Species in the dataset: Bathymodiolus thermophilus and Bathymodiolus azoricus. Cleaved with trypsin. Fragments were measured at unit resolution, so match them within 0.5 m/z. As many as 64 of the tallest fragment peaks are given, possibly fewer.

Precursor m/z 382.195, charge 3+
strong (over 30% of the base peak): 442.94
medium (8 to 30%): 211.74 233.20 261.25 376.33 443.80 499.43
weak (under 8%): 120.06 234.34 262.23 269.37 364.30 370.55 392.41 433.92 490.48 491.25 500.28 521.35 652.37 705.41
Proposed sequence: FLTMDDFKK
P(correct): 99%
Elemental formula: C53H81N11O15S; Share of listed intensity explained: 87%; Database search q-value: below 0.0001
Interpreted peaks:
211.74: y3++
269.37: y4++
652.37: y5
392.41: y6++
442.94: y7++
499.43: y8++
261.25: b2
433.92: y7-H2O++
490.48: y8-H2O++
233.20: a2
376.33: p-H2O+++